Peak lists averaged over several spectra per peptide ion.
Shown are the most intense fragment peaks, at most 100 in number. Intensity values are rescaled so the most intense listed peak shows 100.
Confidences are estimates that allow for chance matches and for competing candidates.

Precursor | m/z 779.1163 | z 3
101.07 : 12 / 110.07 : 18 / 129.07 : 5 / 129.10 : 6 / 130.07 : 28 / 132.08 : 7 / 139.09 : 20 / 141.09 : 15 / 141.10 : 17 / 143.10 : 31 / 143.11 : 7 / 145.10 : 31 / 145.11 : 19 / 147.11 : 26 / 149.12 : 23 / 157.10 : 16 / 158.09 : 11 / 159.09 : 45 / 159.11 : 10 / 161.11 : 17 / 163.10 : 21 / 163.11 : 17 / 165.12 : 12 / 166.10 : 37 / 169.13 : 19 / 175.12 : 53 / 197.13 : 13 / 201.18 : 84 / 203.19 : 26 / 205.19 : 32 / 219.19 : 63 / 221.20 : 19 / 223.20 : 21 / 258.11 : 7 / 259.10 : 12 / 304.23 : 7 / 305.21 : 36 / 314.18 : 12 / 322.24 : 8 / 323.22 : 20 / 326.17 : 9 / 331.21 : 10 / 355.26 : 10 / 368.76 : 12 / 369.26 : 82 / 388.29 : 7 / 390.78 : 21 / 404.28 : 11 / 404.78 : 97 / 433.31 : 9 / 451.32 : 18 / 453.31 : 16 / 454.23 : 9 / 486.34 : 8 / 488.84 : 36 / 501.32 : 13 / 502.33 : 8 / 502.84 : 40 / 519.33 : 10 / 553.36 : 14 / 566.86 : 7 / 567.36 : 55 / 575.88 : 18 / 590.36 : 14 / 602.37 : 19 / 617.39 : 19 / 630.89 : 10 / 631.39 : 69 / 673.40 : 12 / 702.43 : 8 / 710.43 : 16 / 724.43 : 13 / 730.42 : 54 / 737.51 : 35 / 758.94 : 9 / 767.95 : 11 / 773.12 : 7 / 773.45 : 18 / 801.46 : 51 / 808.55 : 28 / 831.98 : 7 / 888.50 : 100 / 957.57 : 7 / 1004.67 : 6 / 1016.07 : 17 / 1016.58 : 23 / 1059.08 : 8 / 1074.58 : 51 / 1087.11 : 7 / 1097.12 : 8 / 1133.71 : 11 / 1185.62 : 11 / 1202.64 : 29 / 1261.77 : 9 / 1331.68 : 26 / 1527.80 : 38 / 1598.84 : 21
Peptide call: [iTRAQ8plex]-K[iTRAQ8plex]APVEQWSAGATGLGVR (prob. 99%)
Elemental formula: C90[13C]14H171N29[15N]2O29 | Calculated mass: 2334.3269 Da | Intensity explained: 55% | Protein match: Peptidase B (pepB, P37095) | Position in protein: 403-419 | Taxon: Escherichia coli
Fragment matches: 101.07: Imm-Q, 129.07: AG internal, 129.10: GV-CO internal, 157.10: GV internal, 158.09: y1-NH3, 159.09: Imm-W, 169.13: PV-CO internal, 175.12: y1, 197.13: PV internal, 258.11: EQ internal, 305.21: cleaved tag, 314.18: y3-NH3, 326.17: PVE internal, 331.21: y3, 369.26: b1^2, 404.78: b2^2, 453.31: b3^2, 454.23: PVEQ internal, 501.32: y5, 502.84: b4^2, 567.36: b5^2, 602.37: y6, 631.39: b6^2, 673.40: y7, 724.43: b7^2, 730.42: y8, 737.51: b1, 758.94: b8-H2O^2, 767.95: b8^2, 773.12: prec-H2O^3, 773.45: prec-NH3^3, 801.46: y9, 808.55: b2, 831.98: b10^2, 888.50: y10, 1004.67: b4, 1074.58: y11, 1133.71: b5, 1185.62: y12-NH3, 1202.64: y12, 1261.77: b6, 1331.68: y13, 1527.80: y15, 1598.84: y16

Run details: Sample species: Escherichia coli. Fragmentation mode: HCD.